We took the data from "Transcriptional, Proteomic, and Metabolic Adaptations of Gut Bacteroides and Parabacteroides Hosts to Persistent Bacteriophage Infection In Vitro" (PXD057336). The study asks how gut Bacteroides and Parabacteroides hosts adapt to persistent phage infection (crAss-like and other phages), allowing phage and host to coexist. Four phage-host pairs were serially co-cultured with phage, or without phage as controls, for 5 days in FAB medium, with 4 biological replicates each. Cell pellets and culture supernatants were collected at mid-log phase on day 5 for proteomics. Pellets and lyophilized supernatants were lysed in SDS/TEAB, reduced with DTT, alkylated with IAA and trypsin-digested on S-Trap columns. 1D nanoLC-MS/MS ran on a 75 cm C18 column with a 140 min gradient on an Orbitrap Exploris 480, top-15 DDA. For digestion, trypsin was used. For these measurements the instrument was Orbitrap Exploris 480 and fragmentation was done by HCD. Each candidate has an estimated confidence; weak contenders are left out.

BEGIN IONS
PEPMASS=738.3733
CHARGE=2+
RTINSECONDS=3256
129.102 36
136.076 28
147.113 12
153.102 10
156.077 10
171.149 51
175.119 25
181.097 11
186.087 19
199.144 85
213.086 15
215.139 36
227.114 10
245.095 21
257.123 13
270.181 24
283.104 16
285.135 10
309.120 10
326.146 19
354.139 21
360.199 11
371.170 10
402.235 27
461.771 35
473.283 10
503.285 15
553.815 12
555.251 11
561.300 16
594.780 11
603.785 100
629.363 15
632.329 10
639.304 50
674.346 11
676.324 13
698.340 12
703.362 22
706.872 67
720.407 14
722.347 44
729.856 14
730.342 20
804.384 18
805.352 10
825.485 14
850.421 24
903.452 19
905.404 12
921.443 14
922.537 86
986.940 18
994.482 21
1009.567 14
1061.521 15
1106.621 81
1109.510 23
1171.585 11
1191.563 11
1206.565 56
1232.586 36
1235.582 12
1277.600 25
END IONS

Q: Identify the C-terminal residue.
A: That is lysine (K).

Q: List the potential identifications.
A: VVAPDGSFAETPASK
ID confidence: 99%

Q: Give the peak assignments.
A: [(147.113, "y1"), (402.235, "y4"), (503.285, "y5"), (632.329, "y6"), (703.362, "y7"), (994.482, "y10"), (1109.510, "y11"), (1206.565, "y12"), (603.785, "y12++"), (1277.600, "y13"), (639.304, "y13++"), (199.144, "b2"), (270.181, "b3"), (129.102, "y1-H2O"), (594.780, "y12-H2O++"), (171.149, "a2"), (729.856, "prec-NH3++")]
Probably co-isolated: GGAANPSPPVGPALGSK, charge 2, m/z 738.89; its peaks: b3 186.087, b4 257.123, b5 371.170, b7 555.251, y7 629.363, y9 825.485, y10 922.537, y11 1009.567, y12 1106.621